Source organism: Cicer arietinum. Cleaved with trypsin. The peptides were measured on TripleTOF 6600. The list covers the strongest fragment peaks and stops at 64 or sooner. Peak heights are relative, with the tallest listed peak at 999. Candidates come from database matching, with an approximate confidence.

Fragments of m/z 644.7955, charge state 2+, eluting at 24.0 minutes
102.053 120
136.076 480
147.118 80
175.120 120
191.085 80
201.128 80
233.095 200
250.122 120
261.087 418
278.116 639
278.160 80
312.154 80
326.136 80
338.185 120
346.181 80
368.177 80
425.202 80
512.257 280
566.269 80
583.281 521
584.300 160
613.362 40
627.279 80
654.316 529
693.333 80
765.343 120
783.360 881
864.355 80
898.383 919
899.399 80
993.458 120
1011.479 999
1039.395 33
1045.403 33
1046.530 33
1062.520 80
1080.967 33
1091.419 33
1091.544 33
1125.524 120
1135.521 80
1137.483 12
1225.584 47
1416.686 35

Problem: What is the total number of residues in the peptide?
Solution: Number of residues: 11.

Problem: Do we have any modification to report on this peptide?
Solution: No, none to report.

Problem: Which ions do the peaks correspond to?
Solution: y1 +R 175.120; y2 +Y 338.185; y5 +ASS 583.281; y6 +A 654.316; y7 +E 783.360; y8 +D 898.383; y9 +L 1011.479; y10 +N 1125.524; b2 +YN 278.116; y7-H2O 765.343; y9-H2O 993.458; b2-NH3 261.087; a2 250.122; imm Y 136.076

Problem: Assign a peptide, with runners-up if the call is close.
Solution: YNLDEAASSYR
Chance of being right: 99%

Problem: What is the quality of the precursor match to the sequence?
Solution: theoretical_mz=644.7938; error=+2.6 ppm.

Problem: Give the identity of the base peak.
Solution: Identity of m/z 1011.479: y9 - the last 9 residues (LDEAASSYR), charge 1+.

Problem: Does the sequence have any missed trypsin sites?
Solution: It has none.

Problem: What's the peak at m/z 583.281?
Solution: The peak at m/z 583.281 is y5: the last 5 residues (ASSYR), charge 1+.